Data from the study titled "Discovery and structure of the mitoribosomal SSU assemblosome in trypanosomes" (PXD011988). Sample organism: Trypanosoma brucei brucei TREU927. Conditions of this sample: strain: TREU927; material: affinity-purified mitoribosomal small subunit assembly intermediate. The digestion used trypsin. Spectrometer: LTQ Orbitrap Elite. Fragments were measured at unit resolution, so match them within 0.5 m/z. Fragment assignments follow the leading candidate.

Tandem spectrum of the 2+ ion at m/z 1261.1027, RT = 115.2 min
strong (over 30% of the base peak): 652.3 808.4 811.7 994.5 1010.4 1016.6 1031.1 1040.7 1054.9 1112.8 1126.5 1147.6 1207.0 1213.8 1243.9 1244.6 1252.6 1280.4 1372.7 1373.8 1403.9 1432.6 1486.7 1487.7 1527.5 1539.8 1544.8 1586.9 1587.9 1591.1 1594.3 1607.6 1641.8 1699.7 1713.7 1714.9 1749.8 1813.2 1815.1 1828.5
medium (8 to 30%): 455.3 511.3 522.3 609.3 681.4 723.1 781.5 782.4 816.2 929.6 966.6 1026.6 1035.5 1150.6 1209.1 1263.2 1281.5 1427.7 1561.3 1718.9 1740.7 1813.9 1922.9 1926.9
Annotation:
y6	652.3
y7 +E	781.5
y12	1372.7
y14 +VD	1586.9
y15 +Q	1714.9
y16 +V	1813.9
b4	522.3
b5 +S	609.3
b12	1427.7
b14 +TL	1641.8
b9-H2O	1016.6
b17-H2O	1922.9
y12 isotope	1373.8
y14 isotope	1587.9
Best candidate: WGYDSVVQVDYN[Deamidated]TLVEAGYVSR
Chance of being right: 90%
Mods: deamidation on N12
Chemical formula: C114H165N27O38
Precursor mass error: +3.9 ppm
Intensity explained: 23%
Bond coverage: 10 of 21
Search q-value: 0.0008
Protein match: Rhodanese domain-containing protein (Tb09.160.5050, Q38EP7)
Measured neutral mass: 2520.191 Da